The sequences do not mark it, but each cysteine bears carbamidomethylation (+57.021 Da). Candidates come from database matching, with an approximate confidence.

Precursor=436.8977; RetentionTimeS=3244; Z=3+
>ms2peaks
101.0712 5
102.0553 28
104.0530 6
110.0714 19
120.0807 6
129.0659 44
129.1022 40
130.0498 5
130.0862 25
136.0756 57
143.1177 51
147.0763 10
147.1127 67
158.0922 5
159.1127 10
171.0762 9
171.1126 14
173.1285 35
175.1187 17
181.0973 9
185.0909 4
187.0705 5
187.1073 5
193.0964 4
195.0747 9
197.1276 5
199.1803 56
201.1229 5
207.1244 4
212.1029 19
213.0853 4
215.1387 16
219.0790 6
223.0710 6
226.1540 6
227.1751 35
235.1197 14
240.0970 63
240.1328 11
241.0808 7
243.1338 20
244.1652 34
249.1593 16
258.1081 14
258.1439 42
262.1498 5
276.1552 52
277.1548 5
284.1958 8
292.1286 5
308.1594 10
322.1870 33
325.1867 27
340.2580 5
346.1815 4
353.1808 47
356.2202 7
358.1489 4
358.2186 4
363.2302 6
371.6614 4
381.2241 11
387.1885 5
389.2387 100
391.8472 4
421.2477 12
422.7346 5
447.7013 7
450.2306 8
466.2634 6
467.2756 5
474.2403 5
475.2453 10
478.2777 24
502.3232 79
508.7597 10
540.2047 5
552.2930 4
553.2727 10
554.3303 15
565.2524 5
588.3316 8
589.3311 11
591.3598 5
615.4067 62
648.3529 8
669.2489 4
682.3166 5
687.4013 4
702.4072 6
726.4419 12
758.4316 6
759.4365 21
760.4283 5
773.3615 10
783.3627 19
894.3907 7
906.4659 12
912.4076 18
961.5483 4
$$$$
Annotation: 147.11 is y1+, 244.17 is y2+, 381.22 is y3+, 553.27 is y5+, 682.32 is y6+, 783.36 is y7+, 912.41 is y8+, 171.11 is b2+, 284.20 is b3+, 129.10 is y1-H2O+, 130.09 is y1-NH3+, 226.15 is y2-H2O+, 894.39 is y8-H2O+, 447.70 is y8-H2O++, 143.12 is a2+, 102.06 is imm. E, 110.07 is imm. H
What it could be:
#1 GIIIETEGDHPK - 99%
Cleavages seen: 9 of 11
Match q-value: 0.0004
Protein's organism: Mus musculus
Observed mass: 1307.671 Da

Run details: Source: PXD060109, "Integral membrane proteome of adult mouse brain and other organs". Sample origin: Mus musculus. The sample: genotype: wild type; material: forebrain; extract: integral membrane fraction (carbonate-extracted); time: adult. Proteolytic enzyme: trypsin.